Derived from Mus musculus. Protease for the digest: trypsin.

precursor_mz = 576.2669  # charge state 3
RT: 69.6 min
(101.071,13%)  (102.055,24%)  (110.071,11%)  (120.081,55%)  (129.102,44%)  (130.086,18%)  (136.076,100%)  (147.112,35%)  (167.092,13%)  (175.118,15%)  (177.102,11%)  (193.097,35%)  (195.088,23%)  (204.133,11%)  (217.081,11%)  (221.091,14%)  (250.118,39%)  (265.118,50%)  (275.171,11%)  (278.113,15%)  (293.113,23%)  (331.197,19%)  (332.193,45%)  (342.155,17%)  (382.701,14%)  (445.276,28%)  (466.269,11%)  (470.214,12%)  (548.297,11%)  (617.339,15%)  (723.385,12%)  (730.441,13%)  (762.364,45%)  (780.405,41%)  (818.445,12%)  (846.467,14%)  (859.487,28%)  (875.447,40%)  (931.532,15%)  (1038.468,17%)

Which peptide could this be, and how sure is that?
GHFQSSSSEGFMLGQK, confident, 99%

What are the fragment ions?
- imm(F), 120.081
- y3, 332.193
- y1-H2O, 129.102
- y7, 780.405
- y1, 147.112
- y4, 445.276
- imm(E), 102.055
- b2, 195.088
- y1-NH3, 130.086
- b3, 342.155
- imm(Q), 101.071
- a2, 167.092
- b4, 470.214
- y6, 723.385
- imm(H), 110.071
- y2, 275.171

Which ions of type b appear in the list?
b2, b3 and b4.

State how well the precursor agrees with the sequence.
Error in ppm: +0.5 (calculated m/z 576.2666).

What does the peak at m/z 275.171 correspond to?
The peak at m/z 275.171 comes from y2, that is, the last 2 residues (QK), charge 1+.